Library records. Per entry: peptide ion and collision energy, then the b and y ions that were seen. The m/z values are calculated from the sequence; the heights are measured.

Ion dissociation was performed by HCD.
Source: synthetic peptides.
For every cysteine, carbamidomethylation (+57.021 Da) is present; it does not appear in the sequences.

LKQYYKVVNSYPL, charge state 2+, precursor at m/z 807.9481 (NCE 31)
229.15,100 [y2]
242.19,6 [b2]
370.24,4 [b3]
392.22,4 [y3]
533.31,2 [b4]
612.34,2 [b10^2+]
623.33,1 [y10^2+]
693.87,2 [b11^2+]
696.37,3 [b5]
923.53,4 [b7]
1022.60,4 [b8]
1136.65,2 [b9]
1223.68,3 [b10]
1245.65,2 [y10]
1373.71,1 [y11]
1386.74,14 [b11]

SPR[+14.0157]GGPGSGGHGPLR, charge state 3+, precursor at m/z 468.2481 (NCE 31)
175.12,19 [y1]
235.13,2 [b5^2+]
283.66,2 [b6^2+]
290.17,55 [y5^2+]
312.17,2 [b7^2+]
318.68,11 [y6^2+]
347.19,11 [y7^2+]
355.21,2 [b3]
385.26,21 [y3]
390.71,12 [y8^2+]
442.28,100 [y4]
467.75,23 [y10^2+]
469.25,14 [b5]
481.23,17 [b11^2+]
509.74,18 [b12^2+]
524.77,7 [y12^2+]
558.27,2 [b13^2+]
579.34,17 [y5]
614.81,9 [b14^2+]
623.33,16 [b7]
636.36,11 [y6]
693.38,15 [y7]
710.36,8 [b8]
767.38,11 [b9]
780.41,8 [y8]
824.40,57 [b10]
837.43,10 [y9]

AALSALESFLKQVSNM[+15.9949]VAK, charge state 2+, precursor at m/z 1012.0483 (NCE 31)
147.11,20 [y1]
218.15,39 [y2]
256.17,52 [b3]
343.20,41 [b4]
414.23,70 [b5]
527.32,35 [b6]
656.36,31 [b7]
665.33,61 [y6]
743.39,22 [b8]
748.89,29 [y13^2+]
764.40,34 [y7]
805.43,27 [y14^2+]
853.94,32 [b16^2+]
884.47,31 [y16^2+]
890.46,21 [b9]
892.46,59 [y8]
941.01,29 [y17^2+]
1003.55,100 [b10]
1020.55,82 [y9]
1133.63,38 [y10]
1259.70,21 [b12]
1280.70,35 [y11]
1358.77,29 [b13]
1367.74,44 [y12]
1496.78,41 [y13]

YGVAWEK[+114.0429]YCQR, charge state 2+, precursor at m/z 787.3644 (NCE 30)
175.12,13 [y1]
221.09,38 [b2]
303.18,9 [y2]
320.16,50 [b3]
391.20,18 [b4]
434.71,2 [y5^2+]
463.21,26 [y3]
499.23,5 [y6^2+]
577.28,5 [b5]
592.27,24 [y7^2+]
626.27,47 [y4]
627.79,24 [y8^2+]
677.32,6 [y9^2+]
705.83,7 [y10^2+]
706.32,9 [b6]
868.41,64 [y5]
948.46,6 [b7]
997.45,100 [y6]
1111.52,3 [b8]
1183.53,83 [y7]
1254.57,47 [y8]
1353.64,3 [y9]
1410.66,3 [y10]

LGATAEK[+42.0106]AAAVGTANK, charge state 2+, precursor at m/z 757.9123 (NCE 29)
147.11,9 [y1]
171.11,23 [b2]
242.15,19 [b3]
261.16,16 [y2]
332.19,19 [y3]
343.20,29 [b4]
414.23,10 [b5]
486.78,5 [y10^2+]
490.26,87 [y5]
543.28,7 [b6]
589.33,42 [y6]
660.37,52 [y7]
713.38,23 [b7]
731.40,71 [y8]
784.42,18 [b8]
802.44,100 [y9]
855.46,9 [b9]
926.49,9 [b10]
972.55,70 [y10]
1101.59,65 [y11]
1172.63,62 [y12]
1273.67,9 [y13]

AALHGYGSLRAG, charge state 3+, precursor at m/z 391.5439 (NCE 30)
143.08,17 [b2]
147.08,2 [y2]
252.15,3 [y5^2+]
303.18,14 [y3]
416.26,22 [y4]
459.23,94 [y9^2+]
503.29,18 [y5]
515.78,10 [y10^2+]
551.29,20 [y11^2+]
560.32,43 [y6]
670.33,2 [b7]
723.38,20 [y7]
780.40,100 [y8]
917.46,7 [y9]

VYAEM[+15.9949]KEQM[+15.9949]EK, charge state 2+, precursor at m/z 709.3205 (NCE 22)
147.11,11 [y1]
263.14,22 [b2]
334.18,11 [b3]
542.74,33 [y8^2+]
578.25,100 [y9^2+]
636.27,11 [b10^2+]
659.79,56 [y10^2+]
680.29,33 [y5]
867.39,11 [b7]
955.42,33 [y7]
1155.50,33 [y9]

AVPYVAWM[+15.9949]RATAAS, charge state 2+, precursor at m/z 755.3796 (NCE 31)
171.11,17 [b2]
177.09,19 [y2]
248.12,7 [y3]
268.17,8 [b3]
420.21,2 [y5]
431.23,48 [b4]
490.73,1 [y9^2+]
530.30,7 [b5]
576.31,17 [y6]
601.33,5 [b6]
621.80,2 [y11^2+]
670.33,100 [y12^2+]
723.35,26 [y7]
909.42,49 [y8]
980.46,80 [y9]
1079.53,49 [y10]
1242.59,16 [y11]
1262.64,2 [b11]
1333.67,3 [b12]
1339.65,25 [y12]